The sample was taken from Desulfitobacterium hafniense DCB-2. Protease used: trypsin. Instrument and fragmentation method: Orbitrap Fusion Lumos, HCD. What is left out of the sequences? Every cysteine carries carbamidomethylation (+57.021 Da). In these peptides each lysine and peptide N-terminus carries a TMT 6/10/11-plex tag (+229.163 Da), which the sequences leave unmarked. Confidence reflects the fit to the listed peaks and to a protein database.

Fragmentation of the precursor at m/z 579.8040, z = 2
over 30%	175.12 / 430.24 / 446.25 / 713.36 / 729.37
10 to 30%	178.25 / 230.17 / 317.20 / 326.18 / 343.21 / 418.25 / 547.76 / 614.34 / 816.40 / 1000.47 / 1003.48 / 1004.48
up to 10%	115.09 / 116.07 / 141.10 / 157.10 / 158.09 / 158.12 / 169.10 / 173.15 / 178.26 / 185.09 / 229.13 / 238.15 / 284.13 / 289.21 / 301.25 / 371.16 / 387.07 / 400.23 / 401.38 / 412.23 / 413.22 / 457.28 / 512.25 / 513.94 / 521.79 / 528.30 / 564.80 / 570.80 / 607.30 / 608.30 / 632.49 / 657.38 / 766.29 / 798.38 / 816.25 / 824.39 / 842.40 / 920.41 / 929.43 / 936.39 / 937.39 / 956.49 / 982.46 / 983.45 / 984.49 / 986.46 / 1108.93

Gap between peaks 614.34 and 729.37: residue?
Measured gap 115.03 versus residue mass 115.03: a match to aspartate (D).

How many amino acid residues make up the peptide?
A total of 9 residues.

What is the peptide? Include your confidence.
SEPADSPAR
Confidence: 99%

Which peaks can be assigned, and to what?
175.12 = y1, 343.21 = y3, 430.24 = y4, 713.36 = y7, 842.40 = y8, 317.20 = b1, 446.25 = b2, 614.34 = b4, 729.37 = b5, 816.40 = b6, 984.49 = b8, 158.09 = y1-NH3, 229.13 = y2-NH3, 326.18 = y3-NH3, 412.23 = y4-H2O, 413.22 = y4-NH3, 824.39 = y8-H2O, 798.38 = b6-H2O, 289.21 = a1, 418.25 = a2, 956.49 = a8, 570.80 = p-H2O²⁺, 141.10 = internal-PA-CO, 157.10 = internal-SP-CO, 169.10 = internal-PA, 185.09 = internal-SP, 284.13 = internal-PAD, 371.16 = internal-PADS, 230.17 = whole tag

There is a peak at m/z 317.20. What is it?
Identity of m/z 317.20: b1 - the first residue (S), charge 1+.

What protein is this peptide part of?
ABC-type phosphate transport system periplasmic component-like protein (Dhaf_1989, B8FRB3), residues 255 to 263.